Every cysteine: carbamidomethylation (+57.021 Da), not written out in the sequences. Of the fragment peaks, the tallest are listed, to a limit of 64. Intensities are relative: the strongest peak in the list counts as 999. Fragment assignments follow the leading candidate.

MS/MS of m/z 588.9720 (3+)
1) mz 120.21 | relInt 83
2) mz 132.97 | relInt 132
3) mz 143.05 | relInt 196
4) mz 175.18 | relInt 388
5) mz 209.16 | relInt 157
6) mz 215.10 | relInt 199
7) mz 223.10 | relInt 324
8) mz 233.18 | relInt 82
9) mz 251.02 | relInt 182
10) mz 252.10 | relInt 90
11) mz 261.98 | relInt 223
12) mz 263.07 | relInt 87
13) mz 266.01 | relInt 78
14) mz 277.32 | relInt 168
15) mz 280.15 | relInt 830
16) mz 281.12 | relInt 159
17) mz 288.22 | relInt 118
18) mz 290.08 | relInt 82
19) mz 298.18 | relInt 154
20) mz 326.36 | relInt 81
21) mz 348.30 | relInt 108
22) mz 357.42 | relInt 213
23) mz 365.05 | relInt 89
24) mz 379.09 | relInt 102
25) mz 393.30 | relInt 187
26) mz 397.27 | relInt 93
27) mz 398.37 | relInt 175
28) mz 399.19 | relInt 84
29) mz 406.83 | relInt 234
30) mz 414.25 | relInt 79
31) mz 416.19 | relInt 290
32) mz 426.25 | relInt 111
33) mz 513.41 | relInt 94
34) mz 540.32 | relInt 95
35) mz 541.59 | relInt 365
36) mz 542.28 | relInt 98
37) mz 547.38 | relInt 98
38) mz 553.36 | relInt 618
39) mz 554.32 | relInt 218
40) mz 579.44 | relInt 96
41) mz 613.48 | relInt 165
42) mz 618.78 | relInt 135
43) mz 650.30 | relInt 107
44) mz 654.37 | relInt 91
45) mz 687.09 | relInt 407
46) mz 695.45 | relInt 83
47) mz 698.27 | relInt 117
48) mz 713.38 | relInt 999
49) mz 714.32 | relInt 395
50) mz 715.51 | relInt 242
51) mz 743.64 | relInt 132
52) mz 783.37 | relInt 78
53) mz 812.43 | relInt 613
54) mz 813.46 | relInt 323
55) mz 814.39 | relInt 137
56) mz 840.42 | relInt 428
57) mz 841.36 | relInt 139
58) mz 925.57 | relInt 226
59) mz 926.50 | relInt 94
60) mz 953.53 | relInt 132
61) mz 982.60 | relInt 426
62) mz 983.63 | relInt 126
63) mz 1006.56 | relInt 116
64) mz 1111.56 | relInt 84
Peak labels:
- 120.21: F immonium
- 143.05: b2
- 175.18: y1
- 277.32: y4²⁺
- 280.15: b3
- 288.22: y2
- 357.42: y5²⁺
- 393.30: b4
- 406.83: y6²⁺
- 416.19: y3
- 540.32: b5
- 541.59: y13³⁺
- 553.36: y4
- 554.32: y4 13C
- 613.48: y10²⁺
- 654.37: b6
- 687.09: y11²⁺
- 713.38: y5
- 714.32: y5 13C
- 743.64: y12²⁺
- 783.37: b7
- 812.43: y6
- 813.46: y6 13C
- 840.42: b8
- 841.36: b8 13C
- 925.57: y7
- 926.50: y7 13C
- 953.53: b9
- 982.60: y8
- 983.63: y8 13C
- 1111.56: y9
Top candidate: AAHIFNEGLVCHQIR - 99%
Modifications: only the fixed ones; Elemental formula: C77H121N25O21S; Calculated monoisotopic mass: 1763.8890 Da; Mass error: +3.0 ppm; Bonds covered: 13 of 14; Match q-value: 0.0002; Measured neutral mass: 1763.894 Da

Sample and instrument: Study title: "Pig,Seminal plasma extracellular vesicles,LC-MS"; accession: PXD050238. Derived from Sus scrofa domesticus. Recorded for this sample: strain: Yorkshire; material: seminal plasma extracellular vesicles; extract: ultracentrifugation-isolated vesicles, urea lysis, FASP trypsin digest. Digestion: trypsin. Spectra from Orbitrap Fusion, fragmentation method HCD. Expect fragment mass errors of up to 0.5 m/z.